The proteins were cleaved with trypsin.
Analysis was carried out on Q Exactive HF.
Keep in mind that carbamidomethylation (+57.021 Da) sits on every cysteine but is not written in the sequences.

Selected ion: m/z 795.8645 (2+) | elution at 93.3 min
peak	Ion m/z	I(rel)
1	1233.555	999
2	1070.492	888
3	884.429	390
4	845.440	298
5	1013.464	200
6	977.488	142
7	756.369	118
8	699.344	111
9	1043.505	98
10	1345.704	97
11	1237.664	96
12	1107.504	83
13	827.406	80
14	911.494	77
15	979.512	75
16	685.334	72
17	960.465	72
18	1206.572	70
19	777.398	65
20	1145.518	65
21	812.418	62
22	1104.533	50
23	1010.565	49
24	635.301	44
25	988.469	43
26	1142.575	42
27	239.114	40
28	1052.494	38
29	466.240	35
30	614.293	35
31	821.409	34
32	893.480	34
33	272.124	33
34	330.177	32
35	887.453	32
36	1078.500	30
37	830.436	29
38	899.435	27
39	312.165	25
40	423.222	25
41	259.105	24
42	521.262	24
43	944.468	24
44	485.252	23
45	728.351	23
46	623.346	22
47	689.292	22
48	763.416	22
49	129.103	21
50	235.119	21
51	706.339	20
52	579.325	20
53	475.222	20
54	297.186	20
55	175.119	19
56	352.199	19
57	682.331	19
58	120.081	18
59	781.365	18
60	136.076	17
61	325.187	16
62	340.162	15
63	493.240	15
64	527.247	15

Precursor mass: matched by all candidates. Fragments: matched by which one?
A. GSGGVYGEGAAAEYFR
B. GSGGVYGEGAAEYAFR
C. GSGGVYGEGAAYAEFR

Best fit: A

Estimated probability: 99%
Assignments: 1233.56 [y11], 1070.49 [y10], 884.43 [y8], 1013.46 [y9], 756.37 [y6], 827.41 [y7], 685.33 [y5], 614.29 [y4], 259.11 [b4], 485.25 [y3], 689.29 [b8-18], 175.12 [y1], 120.08 [immonium F], 136.08 [immonium Y], 340.16 [b5-18]
Likely co-fragmented peptide: GVDIVM(ox)DPLGGSDTAK (2+, m/z 795.89): 272.12 [b3], 635.30 [y7], 845.44 [y9], 960.47 [y10], 1107.50 [y11], 1206.57 [y12]